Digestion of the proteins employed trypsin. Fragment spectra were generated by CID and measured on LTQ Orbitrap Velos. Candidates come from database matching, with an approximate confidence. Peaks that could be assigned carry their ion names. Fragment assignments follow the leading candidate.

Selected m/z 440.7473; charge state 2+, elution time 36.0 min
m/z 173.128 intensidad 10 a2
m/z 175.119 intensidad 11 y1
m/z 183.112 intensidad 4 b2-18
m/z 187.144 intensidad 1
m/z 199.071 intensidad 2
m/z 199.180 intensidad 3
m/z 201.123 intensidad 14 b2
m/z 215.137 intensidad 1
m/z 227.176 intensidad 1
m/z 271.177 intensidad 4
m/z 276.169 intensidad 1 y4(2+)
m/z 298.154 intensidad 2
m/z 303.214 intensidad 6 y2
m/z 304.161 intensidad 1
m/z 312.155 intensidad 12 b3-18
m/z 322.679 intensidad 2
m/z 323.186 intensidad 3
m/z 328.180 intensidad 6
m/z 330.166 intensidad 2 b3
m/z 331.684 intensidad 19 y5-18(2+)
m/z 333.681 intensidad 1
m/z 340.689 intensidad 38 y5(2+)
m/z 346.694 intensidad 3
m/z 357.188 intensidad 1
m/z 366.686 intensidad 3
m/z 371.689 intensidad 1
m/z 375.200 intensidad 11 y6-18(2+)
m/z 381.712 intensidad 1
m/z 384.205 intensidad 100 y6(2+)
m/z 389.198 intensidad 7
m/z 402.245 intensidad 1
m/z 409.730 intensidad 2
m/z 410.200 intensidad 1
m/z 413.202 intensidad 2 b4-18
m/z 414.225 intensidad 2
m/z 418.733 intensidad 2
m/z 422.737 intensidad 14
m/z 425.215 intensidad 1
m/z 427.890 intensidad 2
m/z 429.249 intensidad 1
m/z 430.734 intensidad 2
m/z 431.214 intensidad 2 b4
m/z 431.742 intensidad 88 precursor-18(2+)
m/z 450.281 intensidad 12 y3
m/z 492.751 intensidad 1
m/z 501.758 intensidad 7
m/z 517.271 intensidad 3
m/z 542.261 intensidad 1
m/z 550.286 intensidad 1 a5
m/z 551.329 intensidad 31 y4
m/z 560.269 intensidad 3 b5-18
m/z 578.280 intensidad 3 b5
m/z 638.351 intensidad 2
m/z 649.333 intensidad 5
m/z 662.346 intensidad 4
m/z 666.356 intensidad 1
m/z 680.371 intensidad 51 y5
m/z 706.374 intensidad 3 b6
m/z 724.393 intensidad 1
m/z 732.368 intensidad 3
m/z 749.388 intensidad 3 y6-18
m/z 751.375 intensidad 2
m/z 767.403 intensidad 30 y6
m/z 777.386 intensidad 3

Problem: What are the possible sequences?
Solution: ISETFKR
Confidence: secure, 99%